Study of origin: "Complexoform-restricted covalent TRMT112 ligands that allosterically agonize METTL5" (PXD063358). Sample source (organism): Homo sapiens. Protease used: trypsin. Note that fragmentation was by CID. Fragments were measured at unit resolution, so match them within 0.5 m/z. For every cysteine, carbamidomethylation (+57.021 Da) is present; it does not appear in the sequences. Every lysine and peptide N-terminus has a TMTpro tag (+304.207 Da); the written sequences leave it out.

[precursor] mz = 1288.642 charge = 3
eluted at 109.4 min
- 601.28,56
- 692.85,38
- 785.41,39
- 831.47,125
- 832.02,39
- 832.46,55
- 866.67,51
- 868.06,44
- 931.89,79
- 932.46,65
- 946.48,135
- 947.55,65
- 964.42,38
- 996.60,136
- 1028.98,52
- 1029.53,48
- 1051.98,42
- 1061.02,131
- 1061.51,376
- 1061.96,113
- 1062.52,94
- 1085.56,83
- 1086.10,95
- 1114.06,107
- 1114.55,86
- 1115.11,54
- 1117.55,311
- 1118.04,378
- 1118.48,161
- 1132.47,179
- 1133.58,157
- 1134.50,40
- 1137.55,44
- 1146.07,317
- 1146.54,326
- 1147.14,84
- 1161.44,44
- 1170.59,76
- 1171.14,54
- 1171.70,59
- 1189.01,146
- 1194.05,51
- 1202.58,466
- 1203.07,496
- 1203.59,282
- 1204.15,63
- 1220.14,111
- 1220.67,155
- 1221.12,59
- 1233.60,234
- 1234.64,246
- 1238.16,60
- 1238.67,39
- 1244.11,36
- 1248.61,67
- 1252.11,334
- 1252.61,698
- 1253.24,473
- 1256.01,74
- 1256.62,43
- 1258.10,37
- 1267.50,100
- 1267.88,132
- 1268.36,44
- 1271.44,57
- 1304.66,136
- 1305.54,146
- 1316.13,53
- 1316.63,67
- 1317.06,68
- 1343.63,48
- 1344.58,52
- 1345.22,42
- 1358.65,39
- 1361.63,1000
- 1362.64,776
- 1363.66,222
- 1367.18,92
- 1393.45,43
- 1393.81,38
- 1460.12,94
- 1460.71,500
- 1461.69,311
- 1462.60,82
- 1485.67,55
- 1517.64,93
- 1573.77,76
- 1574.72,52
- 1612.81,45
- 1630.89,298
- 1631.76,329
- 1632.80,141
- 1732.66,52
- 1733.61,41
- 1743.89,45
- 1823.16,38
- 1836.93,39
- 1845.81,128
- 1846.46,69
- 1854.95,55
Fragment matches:
* 601.28 = y_5
* 831.47 = y_7
* 946.48 = y_8
* 1061.51 = y_9
* 1132.47 = y_10
* 1233.60 = y_11
* 1304.66 = y_12
* 1361.63 = y_13
* 1460.71 = y_14
* 1573.77 = y_15
* 1630.89 = y_16
* 1743.89 = y_17
* 1305.54 = y_24++
* 866.67 = b_2
* 692.85 = b_7++
* 1485.67 = b_8
* 996.60 = b_12++
* 1061.02 = b_13++
* 1118.04 = b_14++
* 1146.54 = b_15++
* 1203.07 = b_16++
* 1252.61 = b_17++
* 1316.13 = b_19++
* 1367.18 = b_20++
* 1460.12 = b_22++
* 1517.64 = b_23++
* 1114.55 = y_10-H2O
* 1343.63 = y_13-H2O
* 1344.58 = y_13-NH3
* 1612.81 = y_16-H2O
* 1854.95 = y_18-H2O
* 1238.67 = b_6-NH3
* 1845.81 = b_29++ or b_11-NH3
* 947.55 = y_8 13C
* 1133.58 = y_10 13C
* 1362.64 = y_13 13C
* 1461.69 = y_14 13C
* 1574.72 = y_15 13C
Proposed sequence: EKNTSSETTM[Oxidation]EEELGLVGATADDTEAELIR
Probability correct: 99%
Other possibilities: none close
Theoretical neutral mass: 3862.9127 Da | Residues the ladder does not order: E1-K2, N3-S6, T9-E12, T24-E25, A26-R30